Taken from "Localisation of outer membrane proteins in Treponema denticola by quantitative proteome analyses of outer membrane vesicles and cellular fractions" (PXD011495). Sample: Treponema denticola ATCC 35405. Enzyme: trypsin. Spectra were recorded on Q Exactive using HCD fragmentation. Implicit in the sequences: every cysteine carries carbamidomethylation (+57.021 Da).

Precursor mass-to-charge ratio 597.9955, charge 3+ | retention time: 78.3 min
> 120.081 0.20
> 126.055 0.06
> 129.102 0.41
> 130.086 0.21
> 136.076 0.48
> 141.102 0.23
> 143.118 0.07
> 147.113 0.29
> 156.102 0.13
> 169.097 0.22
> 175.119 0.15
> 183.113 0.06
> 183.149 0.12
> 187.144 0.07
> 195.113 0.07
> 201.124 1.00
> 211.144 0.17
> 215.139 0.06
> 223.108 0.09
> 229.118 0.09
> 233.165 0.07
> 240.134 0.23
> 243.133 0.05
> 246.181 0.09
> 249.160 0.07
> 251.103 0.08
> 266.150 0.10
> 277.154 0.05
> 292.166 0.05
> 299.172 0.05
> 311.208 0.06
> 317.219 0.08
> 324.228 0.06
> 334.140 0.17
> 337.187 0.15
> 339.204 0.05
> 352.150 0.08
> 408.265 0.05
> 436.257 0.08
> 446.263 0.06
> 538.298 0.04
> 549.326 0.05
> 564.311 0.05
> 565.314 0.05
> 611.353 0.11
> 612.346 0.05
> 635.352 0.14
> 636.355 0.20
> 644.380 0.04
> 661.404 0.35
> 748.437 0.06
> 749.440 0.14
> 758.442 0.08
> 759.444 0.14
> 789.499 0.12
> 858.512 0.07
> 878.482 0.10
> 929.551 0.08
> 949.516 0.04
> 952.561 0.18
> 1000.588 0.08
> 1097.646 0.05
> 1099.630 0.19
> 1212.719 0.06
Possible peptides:
1. DITSYLFYKPILYR [99%]
Mods: none
Formula: C88H130N18O22
Explained intensity: 38%
Bonds covered: 7 of 13
Species: Treponema denticola
Annotation: a2 at 201.124, imm. Y at 136.076, y5 at 661.404, imm. F at 120.081, y8 at 1099.630, y7 at 952.561, TSY-H2O internal at 334.140, y1 at 175.119, y6 at 789.499, b2 at 229.118, TSY internal at 352.150, PIL internal at 324.228, y9 at 1212.719, y5-NH3 at 644.380